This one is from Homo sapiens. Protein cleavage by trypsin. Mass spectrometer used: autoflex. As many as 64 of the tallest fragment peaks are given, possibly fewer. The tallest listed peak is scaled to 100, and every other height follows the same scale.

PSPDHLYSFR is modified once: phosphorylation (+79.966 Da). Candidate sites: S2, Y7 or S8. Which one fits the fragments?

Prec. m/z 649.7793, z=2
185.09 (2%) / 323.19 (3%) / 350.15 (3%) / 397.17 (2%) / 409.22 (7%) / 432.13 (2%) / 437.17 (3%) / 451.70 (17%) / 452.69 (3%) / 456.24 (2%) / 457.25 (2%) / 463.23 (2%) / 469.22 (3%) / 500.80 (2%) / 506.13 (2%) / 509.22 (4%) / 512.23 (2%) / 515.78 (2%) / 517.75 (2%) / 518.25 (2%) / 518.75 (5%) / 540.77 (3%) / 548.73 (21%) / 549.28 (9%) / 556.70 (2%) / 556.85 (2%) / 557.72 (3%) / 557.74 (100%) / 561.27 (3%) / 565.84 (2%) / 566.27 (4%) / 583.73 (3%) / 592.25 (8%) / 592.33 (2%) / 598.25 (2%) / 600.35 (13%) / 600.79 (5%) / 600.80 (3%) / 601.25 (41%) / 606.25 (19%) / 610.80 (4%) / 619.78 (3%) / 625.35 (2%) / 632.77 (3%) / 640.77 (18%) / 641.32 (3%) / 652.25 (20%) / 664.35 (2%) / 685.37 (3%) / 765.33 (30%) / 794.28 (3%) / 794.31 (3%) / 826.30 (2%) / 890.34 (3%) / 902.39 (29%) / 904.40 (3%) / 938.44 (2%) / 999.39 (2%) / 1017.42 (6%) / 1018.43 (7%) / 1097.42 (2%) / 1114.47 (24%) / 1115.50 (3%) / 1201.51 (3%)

y3 at 409.22 and b7 at 890.34 can be matched with the modification on Y7, but not with it on S8. The ion evidence from y8++ at 557.74, y5 at 765.33 and y6 at 902.39 matches a modified Y7 and not a modification on S2. The modification sits at Y7, so the peptide is PSPDHLY(ph)SFR.

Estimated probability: 99%
Annotated peaks:
ion	m/z
y8++	557.74
y9++	601.25
y5	765.33
y6	902.39
y8	1114.47
y8-H2O++	548.73
y4	652.25
precursor-H2O++	640.77
y6++	451.70
y9-H2O++	592.25
y7 isotope	1018.43
y3	409.22
y7	1017.42
precursor-H3PO4++	600.79
SPDH internal	437.17
y9	1201.51
b7	890.34
b2	185.09
PDHL internal	463.23
b4	397.17